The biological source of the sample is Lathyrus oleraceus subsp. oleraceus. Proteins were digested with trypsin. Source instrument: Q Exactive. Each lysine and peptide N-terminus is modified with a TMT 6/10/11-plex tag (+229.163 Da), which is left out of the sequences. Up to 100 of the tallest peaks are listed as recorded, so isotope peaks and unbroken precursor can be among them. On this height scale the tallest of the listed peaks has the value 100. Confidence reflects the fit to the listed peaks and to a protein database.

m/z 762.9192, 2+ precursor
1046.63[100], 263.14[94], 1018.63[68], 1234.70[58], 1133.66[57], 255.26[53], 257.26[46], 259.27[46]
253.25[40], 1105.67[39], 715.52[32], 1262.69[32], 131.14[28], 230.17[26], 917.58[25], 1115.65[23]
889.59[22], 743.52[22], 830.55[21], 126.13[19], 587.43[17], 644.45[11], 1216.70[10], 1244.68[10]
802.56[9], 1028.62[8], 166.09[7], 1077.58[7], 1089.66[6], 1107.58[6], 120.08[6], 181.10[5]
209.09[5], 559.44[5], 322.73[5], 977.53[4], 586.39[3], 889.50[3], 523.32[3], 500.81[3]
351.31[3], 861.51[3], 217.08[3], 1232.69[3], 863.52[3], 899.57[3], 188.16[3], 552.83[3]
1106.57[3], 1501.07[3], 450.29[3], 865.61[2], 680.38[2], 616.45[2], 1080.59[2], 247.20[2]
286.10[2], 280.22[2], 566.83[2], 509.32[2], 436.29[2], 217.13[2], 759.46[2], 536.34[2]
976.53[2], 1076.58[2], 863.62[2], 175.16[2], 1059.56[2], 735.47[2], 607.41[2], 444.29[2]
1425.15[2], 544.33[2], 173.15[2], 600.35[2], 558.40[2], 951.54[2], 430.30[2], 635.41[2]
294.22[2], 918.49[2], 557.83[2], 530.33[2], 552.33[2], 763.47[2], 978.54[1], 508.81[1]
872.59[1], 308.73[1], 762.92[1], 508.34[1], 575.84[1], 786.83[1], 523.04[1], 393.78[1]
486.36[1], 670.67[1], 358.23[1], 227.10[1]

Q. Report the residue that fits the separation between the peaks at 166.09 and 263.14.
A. The gap is 97.05, which matches proline (P), residue mass 97.05.

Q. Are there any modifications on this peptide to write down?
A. No, there is none to report.

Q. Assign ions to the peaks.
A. y1 166.09 | y2 263.14 | b1 587.43 | b2 644.45 | b3 743.52 | b4 830.55 | b5 917.58 | b6 1046.63 | b7 1133.66 | b8 1262.69 | b9++ 680.38 | b5-H2O 899.57 | b5-H2O++ 450.29 | b6-H2O 1028.62 | b7-H2O 1115.65 | b8-H2O 1244.68 | a1 559.44 | a2 616.45 | a3 715.52 | a4 802.56 | a5 889.59 | a6 1018.63 | a8 1234.70 | p++ 762.92 | int. EP-H2O 209.09 | int. SE 217.08 | int. EP 227.10 | imm(F) 120.08 | intact tag 230.17 | tag reporter 126.13 | tag reporter 131.14

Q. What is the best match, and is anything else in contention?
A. KGVSSESEPF, very strong, 99%

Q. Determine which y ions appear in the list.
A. y1 and y2.

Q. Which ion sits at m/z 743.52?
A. The signal at m/z 743.52 corresponds to b3, namely the first 3 residues (KGV), charge 1+.

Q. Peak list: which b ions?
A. b1, b2, b3, b4, b5, b6, b7, b8 and b9.

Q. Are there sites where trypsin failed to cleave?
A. 1 (after K1).